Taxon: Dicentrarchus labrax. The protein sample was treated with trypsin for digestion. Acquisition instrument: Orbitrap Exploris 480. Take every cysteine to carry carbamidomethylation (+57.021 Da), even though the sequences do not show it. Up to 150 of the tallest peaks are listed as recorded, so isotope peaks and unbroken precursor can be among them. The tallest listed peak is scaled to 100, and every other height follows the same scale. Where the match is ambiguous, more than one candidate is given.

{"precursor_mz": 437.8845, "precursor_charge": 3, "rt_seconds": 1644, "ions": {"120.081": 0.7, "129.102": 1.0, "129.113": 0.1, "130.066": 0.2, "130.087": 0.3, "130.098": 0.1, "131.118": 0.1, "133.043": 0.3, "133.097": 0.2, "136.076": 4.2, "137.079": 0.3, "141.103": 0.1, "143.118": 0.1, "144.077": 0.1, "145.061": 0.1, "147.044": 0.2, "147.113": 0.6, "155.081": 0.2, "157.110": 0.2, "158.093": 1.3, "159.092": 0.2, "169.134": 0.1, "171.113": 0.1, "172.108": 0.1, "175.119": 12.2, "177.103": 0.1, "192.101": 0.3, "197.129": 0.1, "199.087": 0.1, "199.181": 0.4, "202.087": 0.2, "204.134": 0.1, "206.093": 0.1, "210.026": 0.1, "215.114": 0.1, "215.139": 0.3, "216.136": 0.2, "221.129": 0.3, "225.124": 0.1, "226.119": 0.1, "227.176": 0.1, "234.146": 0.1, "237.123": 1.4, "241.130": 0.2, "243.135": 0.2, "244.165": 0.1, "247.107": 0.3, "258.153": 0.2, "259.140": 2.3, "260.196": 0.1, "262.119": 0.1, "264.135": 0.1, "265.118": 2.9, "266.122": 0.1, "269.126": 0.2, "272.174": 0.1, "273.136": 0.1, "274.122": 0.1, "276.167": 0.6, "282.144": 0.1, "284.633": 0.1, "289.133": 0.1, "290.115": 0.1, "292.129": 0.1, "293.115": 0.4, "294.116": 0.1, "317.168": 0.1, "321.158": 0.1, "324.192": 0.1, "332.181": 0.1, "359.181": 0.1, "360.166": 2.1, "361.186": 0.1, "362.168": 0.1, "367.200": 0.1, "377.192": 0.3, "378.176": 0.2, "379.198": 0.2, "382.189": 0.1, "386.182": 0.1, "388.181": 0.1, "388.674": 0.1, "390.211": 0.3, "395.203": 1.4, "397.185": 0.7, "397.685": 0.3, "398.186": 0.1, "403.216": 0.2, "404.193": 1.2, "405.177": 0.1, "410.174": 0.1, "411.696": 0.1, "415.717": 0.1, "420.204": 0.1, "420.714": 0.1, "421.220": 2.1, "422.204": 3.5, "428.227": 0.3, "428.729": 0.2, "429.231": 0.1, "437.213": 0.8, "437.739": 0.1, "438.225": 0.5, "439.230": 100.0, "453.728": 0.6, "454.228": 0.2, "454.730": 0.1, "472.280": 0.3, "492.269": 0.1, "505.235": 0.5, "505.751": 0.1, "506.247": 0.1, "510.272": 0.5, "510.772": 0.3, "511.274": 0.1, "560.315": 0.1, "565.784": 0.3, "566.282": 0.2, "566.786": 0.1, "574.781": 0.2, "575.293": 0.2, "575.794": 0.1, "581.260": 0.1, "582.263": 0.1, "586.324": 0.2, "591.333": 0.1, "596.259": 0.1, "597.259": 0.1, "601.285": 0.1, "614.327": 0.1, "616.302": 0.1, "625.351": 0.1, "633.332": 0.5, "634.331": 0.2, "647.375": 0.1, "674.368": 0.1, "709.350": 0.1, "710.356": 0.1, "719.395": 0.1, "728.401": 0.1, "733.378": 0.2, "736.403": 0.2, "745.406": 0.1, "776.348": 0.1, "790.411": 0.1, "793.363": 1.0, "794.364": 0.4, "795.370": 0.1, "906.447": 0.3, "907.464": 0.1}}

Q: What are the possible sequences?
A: YELLCKDNTR - very strong

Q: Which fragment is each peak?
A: y1 = 175.119 | immonium Y = 136.076 | a2 = 265.118 | y2-NH3 = 259.140 | b6-H2O^2+ = 395.203 | y1-NH3 = 158.093 | y6 = 793.363 | y6^2+ = 397.185 | y7^2+ = 453.728 | y2 = 276.167 | y5 = 633.332 | y8^2+ = 510.272 | y4 = 505.235 | y6 isotope = 794.364 | int. LL-CO = 199.181 | b2 = 293.115 | y9-H2O^2+ = 565.784 | y7 = 906.447 | y8^2+ isotope = 510.772 | int. EL-CO = 215.139 | immonium Y isotope = 137.079 | y3 = 390.211 | y6^2+ isotope = 397.685 | immonium C(cam) = 133.043 | y7^2+ isotope = 454.228 | int. EL = 243.135 | y9-H2O^2+ isotope = 566.282 | y5 isotope = 634.331 | y1-H2O = 157.110 | y2-H2O = 258.153 | y6 2nd isotope = 795.370 | int. CK = 289.133 | int. LC = 274.122 | int. LL = 227.176 | a2 isotope = 266.122 | y6-NH3^2+ = 388.674 | y9-H2O^2+ 2nd isotope = 566.786 | y7^2+ 2nd isotope = 454.730 | y5^2+ = 317.168 | immonium R = 129.113 | int. EL-H2O = 225.124 | y8^2+ 2nd isotope = 511.274 | y6^2+ 2nd isotope = 398.186 | y5-NH3 = 616.302 | b2 isotope = 294.116

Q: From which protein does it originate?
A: Serotransferrin (A0A8C4EL87), residues 275 to 284 (shared; other genes: 6).

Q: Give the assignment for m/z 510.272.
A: m/z 510.272 is assigned as y8^2+, that is, the last 8 residues (LLCKDNTR), charge 2+.